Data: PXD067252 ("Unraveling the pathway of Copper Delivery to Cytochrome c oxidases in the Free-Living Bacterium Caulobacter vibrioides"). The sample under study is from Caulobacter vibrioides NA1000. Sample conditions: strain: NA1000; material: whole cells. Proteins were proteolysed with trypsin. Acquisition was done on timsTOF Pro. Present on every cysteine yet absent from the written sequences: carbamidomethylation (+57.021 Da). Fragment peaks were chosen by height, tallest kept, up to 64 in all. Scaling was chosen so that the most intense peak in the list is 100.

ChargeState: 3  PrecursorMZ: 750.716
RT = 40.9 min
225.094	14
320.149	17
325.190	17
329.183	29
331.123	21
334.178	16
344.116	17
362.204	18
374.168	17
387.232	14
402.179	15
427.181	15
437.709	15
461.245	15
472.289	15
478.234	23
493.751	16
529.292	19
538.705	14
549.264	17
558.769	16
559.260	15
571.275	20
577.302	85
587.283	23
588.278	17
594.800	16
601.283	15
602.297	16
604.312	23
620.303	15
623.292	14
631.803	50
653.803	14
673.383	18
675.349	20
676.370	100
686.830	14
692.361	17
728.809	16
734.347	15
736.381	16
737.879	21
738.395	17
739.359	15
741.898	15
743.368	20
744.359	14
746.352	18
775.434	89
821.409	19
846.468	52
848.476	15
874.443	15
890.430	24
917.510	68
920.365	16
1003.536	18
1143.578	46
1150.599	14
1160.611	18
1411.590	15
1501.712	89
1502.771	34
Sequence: FITAGNASQLSDGAAAVVVMEAK
Estimated confidence: secure
Modifications: none; Elemental formula: C97H160N26O33S; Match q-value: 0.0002; Protein: acetyl-CoA C-acyltransferase (CCNA_03575, A0A0H3CFB3); Order not fixed by the main ion series: F1-T3, A4-N6, S8-Q9, D12-A14, M20-K23
Matched peaks:
ion	m/z
y4	478.234
y5	577.302
y6	676.370
y7	775.434
y8	846.468
y9	917.510
y12	1160.611
b3	362.204
b6	604.312
b7	675.349
b9	890.430
b10	1003.536
y3-18	329.183
y12-17	1143.578
y15-17^2	736.381
b6-17	587.283
b8-18	744.359
internal SDGA	331.123